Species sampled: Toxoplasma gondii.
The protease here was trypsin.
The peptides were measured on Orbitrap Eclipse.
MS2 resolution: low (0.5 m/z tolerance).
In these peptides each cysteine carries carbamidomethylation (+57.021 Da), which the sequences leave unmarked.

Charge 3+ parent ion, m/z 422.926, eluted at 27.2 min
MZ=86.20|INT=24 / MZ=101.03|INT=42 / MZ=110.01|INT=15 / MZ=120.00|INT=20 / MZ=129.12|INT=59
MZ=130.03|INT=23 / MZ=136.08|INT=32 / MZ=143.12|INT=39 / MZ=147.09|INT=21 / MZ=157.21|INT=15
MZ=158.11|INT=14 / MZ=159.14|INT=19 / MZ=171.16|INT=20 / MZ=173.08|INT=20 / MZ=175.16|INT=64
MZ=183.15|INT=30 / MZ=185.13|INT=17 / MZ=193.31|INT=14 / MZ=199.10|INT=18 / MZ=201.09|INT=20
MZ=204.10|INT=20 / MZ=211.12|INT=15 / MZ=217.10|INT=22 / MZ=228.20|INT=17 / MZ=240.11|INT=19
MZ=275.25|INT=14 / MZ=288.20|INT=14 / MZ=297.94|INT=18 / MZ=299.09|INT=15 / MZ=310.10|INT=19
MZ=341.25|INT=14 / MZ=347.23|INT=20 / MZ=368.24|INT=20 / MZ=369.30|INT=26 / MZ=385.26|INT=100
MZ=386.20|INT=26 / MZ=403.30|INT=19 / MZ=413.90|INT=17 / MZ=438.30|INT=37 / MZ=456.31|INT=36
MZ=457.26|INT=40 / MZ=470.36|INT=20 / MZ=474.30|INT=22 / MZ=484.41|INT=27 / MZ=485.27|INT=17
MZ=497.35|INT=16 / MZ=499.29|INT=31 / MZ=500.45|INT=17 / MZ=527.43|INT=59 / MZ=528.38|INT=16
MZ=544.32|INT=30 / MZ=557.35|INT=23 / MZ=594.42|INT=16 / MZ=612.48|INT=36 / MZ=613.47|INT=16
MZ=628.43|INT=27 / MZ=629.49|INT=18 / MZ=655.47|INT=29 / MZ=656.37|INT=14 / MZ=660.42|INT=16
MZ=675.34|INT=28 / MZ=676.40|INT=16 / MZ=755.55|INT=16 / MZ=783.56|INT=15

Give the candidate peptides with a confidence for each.
  RVLSAQQVPLR | near certain

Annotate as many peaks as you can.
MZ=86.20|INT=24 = imm. L/I / MZ=101.03|INT=42 = ? / MZ=110.01|INT=15 = ? / MZ=120.00|INT=20 = ? / MZ=129.12|INT=59 = ?
MZ=130.03|INT=23 = ? / MZ=136.08|INT=32 = ? / MZ=143.12|INT=39 = ? / MZ=147.09|INT=21 = ? / MZ=157.21|INT=15 = y1-H2O+
MZ=158.11|INT=14 = ? / MZ=159.14|INT=19 = ? / MZ=171.16|INT=20 = ? / MZ=173.08|INT=20 = ? / MZ=175.16|INT=64 = y1+
MZ=183.15|INT=30 = ? / MZ=185.13|INT=17 = ? / MZ=193.31|INT=14 = y3++ / MZ=199.10|INT=18 = ? / MZ=201.09|INT=20 = ?
MZ=204.10|INT=20 = ? / MZ=211.12|INT=15 = ? / MZ=217.10|INT=22 = ? / MZ=228.20|INT=17 = a2+ / MZ=240.11|INT=19 = ?
MZ=275.25|INT=14 = ? / MZ=288.20|INT=14 = y2+ / MZ=297.94|INT=18 = ? / MZ=299.09|INT=15 = ? / MZ=310.10|INT=19 = ?
MZ=341.25|INT=14 = ? / MZ=347.23|INT=20 = ? / MZ=368.24|INT=20 = y3-NH3+ / MZ=369.30|INT=26 = b3+ / MZ=385.26|INT=100 = y3+
MZ=386.20|INT=26 = y3+ iso1 / MZ=403.30|INT=19 = ? / MZ=413.90|INT=17 = ? / MZ=438.30|INT=37 = b4-H2O+ / MZ=456.31|INT=36 = b4+
MZ=457.26|INT=40 = ? / MZ=470.36|INT=20 = ? / MZ=474.30|INT=22 = ? / MZ=484.41|INT=27 = y4+ / MZ=485.27|INT=17 = ?
MZ=497.35|INT=16 = ? / MZ=499.29|INT=31 = ? / MZ=500.45|INT=17 = ? / MZ=527.43|INT=59 = b5+ / MZ=528.38|INT=16 = b5+ iso1
MZ=544.32|INT=30 = ? / MZ=557.35|INT=23 = ? / MZ=594.42|INT=16 = ? / MZ=612.48|INT=36 = y5+ / MZ=613.47|INT=16 = y5+ iso1
MZ=628.43|INT=27 = ? / MZ=629.49|INT=18 = ? / MZ=655.47|INT=29 = b6+ / MZ=656.37|INT=14 = b6+ iso1 / MZ=660.42|INT=16 = ?
MZ=675.34|INT=28 = ? / MZ=676.40|INT=16 = ? / MZ=755.55|INT=16 = ? / MZ=783.56|INT=15 = b7+

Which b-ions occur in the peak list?
b3, b4, b5, b6 and b7.